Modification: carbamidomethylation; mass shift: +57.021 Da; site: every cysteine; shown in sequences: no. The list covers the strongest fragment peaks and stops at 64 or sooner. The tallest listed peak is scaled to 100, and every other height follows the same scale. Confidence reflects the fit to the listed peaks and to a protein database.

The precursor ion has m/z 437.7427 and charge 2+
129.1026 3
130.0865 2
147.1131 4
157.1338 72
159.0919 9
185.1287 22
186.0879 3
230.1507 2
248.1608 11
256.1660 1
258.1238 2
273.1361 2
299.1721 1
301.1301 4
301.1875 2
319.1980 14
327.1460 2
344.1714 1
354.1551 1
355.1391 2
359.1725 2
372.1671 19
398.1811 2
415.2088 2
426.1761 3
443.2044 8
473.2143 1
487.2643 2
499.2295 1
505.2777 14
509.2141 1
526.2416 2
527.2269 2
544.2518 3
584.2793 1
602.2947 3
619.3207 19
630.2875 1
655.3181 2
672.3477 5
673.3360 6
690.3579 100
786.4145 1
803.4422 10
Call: ALANWATK (99%)
Modified residues: none; Molecular formula: C40H63N11O11; Mass error: -0.0 ppm; Cleavages seen: 7 of 7; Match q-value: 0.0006; Measured neutral mass: 873.471 Da; Order not shown by the fragments: none
Assigned peaks: y(1)-H2O 129.1026, y(1)-NH3 130.0865, y(1) 147.1131, a(2) 157.1338, imm(W) 159.0919, b(2) 185.1287, int AN 186.0879, y(2)-H2O 230.1507, y(2) 248.1608, b(3) 256.1660, int WA 258.1238, int NW-CO 273.1361, int LAN 299.1721, int NW 301.1301, y(3)-H2O 301.1875, y(3) 319.1980, int WAT 359.1725, int ANW 372.1671, int ANWA 443.2044, int NWAT 473.2143, y(4)-H2O 487.2643, y(4) 505.2777, y(5)-NH3 602.2947, y(5) 619.3207, y(6)-H2O 672.3477, y(6)-NH3 673.3360, y(6) 690.3579, y(7)-NH3 786.4145, y(7) 803.4422

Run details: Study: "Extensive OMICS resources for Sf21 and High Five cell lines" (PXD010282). The study covers Spodoptera frugiperda and Trichoplusia ni. Proteins were subjected to digestion with trypsin. Note that fragments of known charge are reported as if singly charged.